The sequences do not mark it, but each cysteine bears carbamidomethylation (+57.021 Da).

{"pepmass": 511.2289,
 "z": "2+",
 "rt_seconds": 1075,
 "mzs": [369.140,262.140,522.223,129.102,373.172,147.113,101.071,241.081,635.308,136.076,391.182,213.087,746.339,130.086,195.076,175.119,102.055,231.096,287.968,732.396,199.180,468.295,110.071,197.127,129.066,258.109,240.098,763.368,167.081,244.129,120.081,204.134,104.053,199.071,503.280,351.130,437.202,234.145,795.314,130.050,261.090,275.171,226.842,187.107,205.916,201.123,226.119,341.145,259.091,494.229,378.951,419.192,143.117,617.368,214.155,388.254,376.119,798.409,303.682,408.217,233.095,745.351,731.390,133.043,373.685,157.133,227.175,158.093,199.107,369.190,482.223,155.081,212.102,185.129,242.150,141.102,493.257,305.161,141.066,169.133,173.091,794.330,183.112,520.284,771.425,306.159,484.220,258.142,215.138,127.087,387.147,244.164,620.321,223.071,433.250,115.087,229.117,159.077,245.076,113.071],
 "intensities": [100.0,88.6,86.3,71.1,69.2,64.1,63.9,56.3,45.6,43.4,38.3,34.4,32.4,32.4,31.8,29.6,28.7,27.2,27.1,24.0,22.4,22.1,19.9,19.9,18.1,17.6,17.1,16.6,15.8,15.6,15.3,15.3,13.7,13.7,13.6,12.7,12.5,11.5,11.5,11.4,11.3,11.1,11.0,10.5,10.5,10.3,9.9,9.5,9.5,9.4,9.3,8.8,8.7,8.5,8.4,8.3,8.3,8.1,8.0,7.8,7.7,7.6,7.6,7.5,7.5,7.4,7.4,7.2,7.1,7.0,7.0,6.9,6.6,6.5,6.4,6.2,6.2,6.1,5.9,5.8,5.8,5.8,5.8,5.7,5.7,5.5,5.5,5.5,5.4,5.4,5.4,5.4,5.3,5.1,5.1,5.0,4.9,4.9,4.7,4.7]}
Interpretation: EEQLMEDK (high, 99%)
Molecular formula: C41H68N10O18S; Monoisotopic mass: 1020.4434 Da; Error: -0.1 ppm; Matched intensity: 55%; Bonds covered: 6 of 7; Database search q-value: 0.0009; Species: Mus musculus; Measured neutral mass: 1020.443 Da
Explained peaks: immonium Q at 101.071 | a1 at 102.055 | immonium M at 104.053 | y1-H2O at 129.102 | y1-NH3 at 130.086 | y1 at 147.113 | int QL-CO at 214.155 | a2 at 231.096 | int ME-CO at 233.095 | int EQ-H2O at 240.098 | b2-H2O at 241.081 | int QL at 242.150 | y2-H2O at 244.129 | int ED at 245.076 | int EQ at 258.109 | b2 at 259.091 | int ME at 261.090 | y2 at 262.140 | b3-H2O at 369.140 | y3-H2O at 373.172 | int MED at 376.119 | b3 at 387.147 | y3 at 391.182 | b4-H2O at 482.223 | y4 at 522.223 | y5 at 635.308 | y6-H2O at 745.351 | y6-NH3 at 746.339 | y6 at 763.368

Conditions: The sample comes from Mus musculus. Sample conditions: strain: NIH3T3; material: cells; time: 9 hours. Protease: trypsin. Source instrument: Q Exactive.